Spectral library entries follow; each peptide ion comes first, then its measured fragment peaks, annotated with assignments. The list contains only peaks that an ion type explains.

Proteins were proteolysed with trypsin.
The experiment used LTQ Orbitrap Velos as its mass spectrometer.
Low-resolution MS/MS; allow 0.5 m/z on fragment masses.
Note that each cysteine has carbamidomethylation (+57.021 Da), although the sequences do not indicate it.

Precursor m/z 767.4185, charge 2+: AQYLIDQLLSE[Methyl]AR
mz:363.18 ab:11 = b3
mz:389.27 ab:14 = y3
mz:476.30 ab:100 = y4 or b4
mz:561.47 ab:5 = a5
mz:589.42 ab:41 = y5 or b5
mz:667.99 ab:19 = y11 2+
mz:702.34 ab:22 = y6
mz:703.43 ab:5 = y6 isotope
mz:704.42 ab:10 = b6
mz:731.83 ab:9 = y12 2+
mz:830.55 ab:15 = y7
mz:831.56 ab:5 = y7 isotope
mz:832.46 ab:9 = b7
mz:928.58 ab:10 = b8-NH3 or y8-NH3
mz:945.50 ab:77 = y8
mz:946.53 ab:15 = y8 isotope
mz:1041.60 ab:11 = b9-NH3 or y9-NH3
mz:1058.60 ab:97 = y9
mz:1059.59 ab:19 = y9 isotope
mz:1145.62 ab:13 = b10
mz:1171.70 ab:16 = y10
mz:1270.68 ab:6 = b11-H2O
mz:1288.76 ab:7 = b11
mz:1334.73 ab:14 = y11
mz:1359.68 ab:10 = b12
Assignment confidence: probable, 90%